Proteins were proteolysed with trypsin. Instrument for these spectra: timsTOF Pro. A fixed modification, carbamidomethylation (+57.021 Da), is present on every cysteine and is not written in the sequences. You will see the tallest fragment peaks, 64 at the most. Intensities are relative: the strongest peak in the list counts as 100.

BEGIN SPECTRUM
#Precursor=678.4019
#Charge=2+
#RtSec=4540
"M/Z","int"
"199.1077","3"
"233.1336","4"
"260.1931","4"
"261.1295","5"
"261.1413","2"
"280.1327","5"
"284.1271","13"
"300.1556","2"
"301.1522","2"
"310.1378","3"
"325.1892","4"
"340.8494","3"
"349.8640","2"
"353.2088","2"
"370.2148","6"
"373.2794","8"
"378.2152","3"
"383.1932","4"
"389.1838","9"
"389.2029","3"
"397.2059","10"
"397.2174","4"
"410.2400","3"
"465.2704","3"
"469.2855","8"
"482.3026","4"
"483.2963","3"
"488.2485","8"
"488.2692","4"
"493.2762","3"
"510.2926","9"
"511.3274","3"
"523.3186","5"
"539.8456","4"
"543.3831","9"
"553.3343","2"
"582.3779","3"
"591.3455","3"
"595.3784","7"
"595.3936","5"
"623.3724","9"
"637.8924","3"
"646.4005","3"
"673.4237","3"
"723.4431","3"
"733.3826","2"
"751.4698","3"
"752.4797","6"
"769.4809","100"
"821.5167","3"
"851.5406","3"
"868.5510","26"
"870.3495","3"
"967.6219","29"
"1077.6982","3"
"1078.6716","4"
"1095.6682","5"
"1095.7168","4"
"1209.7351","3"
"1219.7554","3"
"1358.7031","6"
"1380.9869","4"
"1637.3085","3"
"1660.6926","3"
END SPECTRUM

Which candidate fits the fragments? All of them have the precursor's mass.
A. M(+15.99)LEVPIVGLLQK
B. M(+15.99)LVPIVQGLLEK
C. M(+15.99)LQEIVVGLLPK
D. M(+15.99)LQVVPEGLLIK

Choose D, M(+15.99)LQVVPEGLLIK.

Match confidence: secure, 99%
Identified fragments:
769.48  y7
967.62  y9
868.55  y8
397.21  internal-PEGL
623.37  internal-PEGLLI
510.29  internal-PEGLL
389.18  b3
543.38  y5
488.25  b4
373.28  y3
523.32  b5-64
261.13  b2
1095.67  y10
1078.67  y10-17
383.19  internal-VPEG
260.19  y2
233.13  a2
851.54  y8-17
751.47  y7-18
646.40  prec-64^2
300.16  internal-EGL